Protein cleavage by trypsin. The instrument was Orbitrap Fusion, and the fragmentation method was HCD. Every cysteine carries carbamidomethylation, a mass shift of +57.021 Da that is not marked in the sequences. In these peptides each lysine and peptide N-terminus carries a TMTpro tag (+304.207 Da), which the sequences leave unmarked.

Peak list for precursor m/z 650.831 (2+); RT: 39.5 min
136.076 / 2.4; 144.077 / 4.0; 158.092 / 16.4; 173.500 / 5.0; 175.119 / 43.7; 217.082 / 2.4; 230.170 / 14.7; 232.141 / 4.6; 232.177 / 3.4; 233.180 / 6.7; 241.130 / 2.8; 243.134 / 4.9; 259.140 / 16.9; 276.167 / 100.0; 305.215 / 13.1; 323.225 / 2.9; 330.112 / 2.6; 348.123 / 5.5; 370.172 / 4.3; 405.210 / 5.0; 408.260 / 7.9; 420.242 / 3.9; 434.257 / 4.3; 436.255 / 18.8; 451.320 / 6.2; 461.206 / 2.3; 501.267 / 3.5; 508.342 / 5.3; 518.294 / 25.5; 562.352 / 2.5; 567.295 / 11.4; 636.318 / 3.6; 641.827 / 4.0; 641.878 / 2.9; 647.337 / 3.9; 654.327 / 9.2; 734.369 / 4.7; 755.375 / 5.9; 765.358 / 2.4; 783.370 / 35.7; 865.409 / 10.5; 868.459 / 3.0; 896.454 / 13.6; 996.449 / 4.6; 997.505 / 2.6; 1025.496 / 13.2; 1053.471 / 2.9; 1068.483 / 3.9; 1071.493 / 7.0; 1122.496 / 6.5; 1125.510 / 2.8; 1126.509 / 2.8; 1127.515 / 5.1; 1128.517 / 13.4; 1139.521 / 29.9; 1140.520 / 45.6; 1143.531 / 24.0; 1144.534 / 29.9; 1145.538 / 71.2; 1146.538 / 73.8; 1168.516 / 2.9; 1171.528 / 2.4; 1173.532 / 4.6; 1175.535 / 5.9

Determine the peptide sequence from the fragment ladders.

A neutral mass of 1299.647 Da follows from the precursor at m/z 650.831 with charge 2+.

y series, reading in from the C-terminus, initial value water plus a proton (19.018):
y1 175.119: +156.101 = R
y2 276.167: +101.048 = T
y3 405.210: +129.043 = E
y4 518.294: +113.084 = L/I
y5 647.337: +129.043 = E
y6 734.369: +87.032 = S
y7 865.409: +131.040 = M
The whole peptide (MH+) lies 435.25 above the last y ion, matching M with the terminal +304.21

Reading from the N-terminal end, the b series starts at a proton (1.007):
b1 436.255: +435.248 = M with the terminal +304.21
b2 567.295: +131.040 = M
b3 654.327: +87.032 = S
b4 783.370: +129.043 = E
b5 896.454: +113.084 = L/I
b6 1025.496: +129.042 = E
What remains between the final b ion and the whole peptide (MH+, less water)? 257.15 = a gap that fits R + T (order open)

matched_peptide = MMSELETR; calculated_mass = 1299.649 Da. The mass differences alone cannot distinguish L from I.

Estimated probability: 99%
Fragment ions:
ion	m/z
y1-NH3+	158.092
y1+	175.119
int(SE)	217.082
int(EL)	243.134
y2-NH3+	259.140
y2+	276.167
intact tag	305.215
int(MSE-H2O)	330.112
int(MSE)	348.123
y3+	405.210
a1+	408.260
b1+	436.255
int(MSEL)	461.206
y4-NH3+	501.267
y4+	518.294
b2+	567.295
b3-H2O+	636.318
parent-H2O++	641.827
y5+	647.337
b3+	654.327
y6+	734.369
a4+	755.375
b4-H2O+	765.358
b4+	783.370
y7+	865.409
a5+	868.459
b5+	896.454
a6+	997.505
b6+	1025.496